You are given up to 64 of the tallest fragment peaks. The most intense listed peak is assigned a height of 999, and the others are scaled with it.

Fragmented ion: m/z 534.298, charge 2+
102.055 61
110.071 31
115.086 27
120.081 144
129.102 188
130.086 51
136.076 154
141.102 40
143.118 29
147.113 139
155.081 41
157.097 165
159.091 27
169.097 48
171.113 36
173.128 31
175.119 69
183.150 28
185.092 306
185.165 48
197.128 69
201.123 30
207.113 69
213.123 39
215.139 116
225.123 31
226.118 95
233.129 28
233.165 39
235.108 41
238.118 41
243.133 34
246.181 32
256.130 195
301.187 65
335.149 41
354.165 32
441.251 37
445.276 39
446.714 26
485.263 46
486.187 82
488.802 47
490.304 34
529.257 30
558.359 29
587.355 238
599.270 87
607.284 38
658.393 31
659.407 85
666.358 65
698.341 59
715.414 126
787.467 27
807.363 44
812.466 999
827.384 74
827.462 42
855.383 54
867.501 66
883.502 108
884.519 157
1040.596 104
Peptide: SPAPGAPPFVK (almost certain)
Calculated mass: 1066.5811 Da
Intensity explained: 56%
Measured neutral mass: 1066.581 Da
Identified fragments: y1 at 147.113, y2 at 246.181, y4 at 490.304, y5 at 587.355, y6 at 658.393, y7 at 715.414, y8 at 812.466, y9 at 883.502, b2 at 185.092, b3 at 256.130, y1-H2O at 129.102, y1-NH3 at 130.086, b3-H2O at 238.118, a2 at 157.097, int PA-CO at 141.102, int PG at 155.081, int PA at 169.097, int APG at 226.118, int PPFV at 441.251, imm(F) at 120.081

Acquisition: The biological material was derived from Nicotiana benthamiana. Sample conditions: material: leaf nuclear fractions and isolated Cajal bodies; extract: fluorescence-activated sorted nuclei and particles, crosslink reversed; method: label-free, Orbitrap Exploris 480, top20 HCD; pooled peak list. Enzyme: trypsin. Multiply charged fragments may be listed at their singly charged m/z, since the data were charge-deconvoluted.